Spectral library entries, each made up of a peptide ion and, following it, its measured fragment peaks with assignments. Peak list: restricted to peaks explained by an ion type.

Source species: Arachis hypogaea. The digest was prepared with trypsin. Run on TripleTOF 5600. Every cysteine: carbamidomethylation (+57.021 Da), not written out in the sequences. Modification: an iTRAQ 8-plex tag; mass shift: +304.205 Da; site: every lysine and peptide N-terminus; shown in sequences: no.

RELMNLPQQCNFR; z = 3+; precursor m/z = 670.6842
175.120 (4134) "y1"
562.353 (3838) "a2"
573.327 (1854) "b2-NH3"
596.267 (2280) "y4"
686.408 (2379) "b3-NH3"
703.441 (2167) "b3"
835.348 (3082) "y6-NH3"
852.381 (3049) "y6"
932.410 (1877) "y7-NH3"
948.519 (9622) "b5"
949.416 (10000) "y7"
Assignment confidence: 99%

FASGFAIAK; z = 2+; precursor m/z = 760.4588
424.288 (264) "a1"
451.319 (964) "y1"
452.281 (1167) "b1"
522.350 (638) "y2"
523.313 (428) "b2"
610.358 (244) "b3"
667.383 (237) "b4"
814.445 (469) "b5"
885.483 (595) "b6"
910.581 (277) "y6"
997.580 (211) "y7"
998.555 (536) "b7"
1068.635 (411) "y8"
1069.599 (462) "b8"
1519.915 (10000) "parent"
Assignment confidence: 99%

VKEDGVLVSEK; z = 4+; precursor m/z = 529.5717
305.209 (3701) "intact tag"
404.276 (2559) "b1"
451.317 (7783) "y1"
562.348 (1288) "y2-H2O"
580.356 (1946) "y2"
667.391 (7251) "y3"
766.467 (1080) "y4"
836.578 (1514) "b2"
965.616 (861) "b3"
1080.648 (2280) "b4"
1137.668 (7905) "b5"
1208.739 (4292) "a6"
1236.739 (10000) "b6"
1349.816 (4651) "b7"
1517.901 (596) "b9-H2O"
Assignment confidence: 99%